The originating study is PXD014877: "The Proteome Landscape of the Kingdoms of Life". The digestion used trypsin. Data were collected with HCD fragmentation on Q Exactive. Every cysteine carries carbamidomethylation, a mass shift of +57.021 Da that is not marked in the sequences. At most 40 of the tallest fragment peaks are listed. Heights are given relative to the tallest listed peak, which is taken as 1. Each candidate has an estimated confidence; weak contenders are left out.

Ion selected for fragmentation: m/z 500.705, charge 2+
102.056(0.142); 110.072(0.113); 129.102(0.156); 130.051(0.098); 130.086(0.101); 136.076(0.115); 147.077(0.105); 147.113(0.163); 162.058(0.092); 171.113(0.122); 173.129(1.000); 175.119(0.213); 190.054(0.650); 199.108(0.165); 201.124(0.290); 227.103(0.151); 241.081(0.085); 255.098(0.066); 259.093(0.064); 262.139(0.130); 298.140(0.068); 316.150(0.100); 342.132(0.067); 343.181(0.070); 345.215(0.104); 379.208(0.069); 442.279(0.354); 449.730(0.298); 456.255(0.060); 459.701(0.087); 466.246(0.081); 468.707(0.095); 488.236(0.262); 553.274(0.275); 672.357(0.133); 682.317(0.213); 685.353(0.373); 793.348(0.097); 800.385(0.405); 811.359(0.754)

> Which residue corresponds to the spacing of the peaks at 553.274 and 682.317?
Here the gap is 129.043, a match for glutamate (E) with its residue mass of 129.043.

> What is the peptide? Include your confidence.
{"(ac)-M(ox)EESSGFR": "almost certain, 99%"}

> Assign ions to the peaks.
102.056  imm E
162.058  a1
175.119  y1
190.054  b1
255.098  b2-CH4SO
379.208  y3
466.246  y4
468.707  p-CH4SO++
553.274  y5
682.317  y6
793.348  y7-H2O
811.359  y7